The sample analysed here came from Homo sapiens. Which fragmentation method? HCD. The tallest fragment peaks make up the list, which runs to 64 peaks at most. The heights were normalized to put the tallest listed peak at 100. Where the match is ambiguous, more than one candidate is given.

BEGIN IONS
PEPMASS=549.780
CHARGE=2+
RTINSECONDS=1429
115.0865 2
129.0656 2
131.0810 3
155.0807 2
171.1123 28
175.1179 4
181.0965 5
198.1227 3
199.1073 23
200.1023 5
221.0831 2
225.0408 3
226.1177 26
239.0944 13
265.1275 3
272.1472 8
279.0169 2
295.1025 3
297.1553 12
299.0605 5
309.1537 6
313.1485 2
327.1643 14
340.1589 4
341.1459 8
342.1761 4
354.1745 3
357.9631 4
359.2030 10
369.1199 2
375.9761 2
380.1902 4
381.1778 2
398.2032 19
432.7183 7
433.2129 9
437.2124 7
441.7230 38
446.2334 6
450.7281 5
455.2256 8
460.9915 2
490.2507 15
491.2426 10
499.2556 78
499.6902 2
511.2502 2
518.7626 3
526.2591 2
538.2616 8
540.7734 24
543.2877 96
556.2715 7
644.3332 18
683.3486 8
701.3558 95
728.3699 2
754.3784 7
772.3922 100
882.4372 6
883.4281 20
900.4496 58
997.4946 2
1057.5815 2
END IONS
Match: TPQAGTPSPSR, 99%
Modified residues: none
Calculated monoisotopic mass: 1097.5465 Da
Explained intensity: 89%
Bond coverage: 9 of 10
Species: Homo sapiens
Residues whose order the peaks leave open: P9-S10
Peak assignments: {"y8": 772.3922, "y5": 543.2877, "y7": 701.3558, "y10(2+)": 499.2556, "y9": 900.4496, "y9-H2O(2+)": 441.7230, "a2": 171.1123, "internal PQ": 226.1177, "p-H2O(2+)": 540.7734, "b2": 199.1073, "y9-NH3": 883.4281, "b4": 398.2032, "y6": 644.3332, "y10-H2O(2+)": 490.2507, "b3": 327.1643, "internal PQA": 297.1553, "y3": 359.2030, "b5": 455.2256, "y7-H2O": 683.3486, "b6-H2O": 538.2616, "y5(2+)": 272.1472, "b5-H2O": 437.2124, "b6": 556.2715, "y8-H2O": 754.3784, "b3-H2O": 309.1537, "y9-H2O": 882.4372, "y4": 446.2334, "y9(2+)": 450.7281, "internal QA": 200.1023, "b2-H2O": 181.0965, "y3-NH3": 342.1761, "b4-H2O": 380.1902, "y1": 175.1179, "internal PQAG": 354.1745, "internal PQ-CO": 198.1227, "y10": 997.4946, "b4-NH3": 381.1778, "internal AG": 129.0656, "y5-NH3": 526.2591}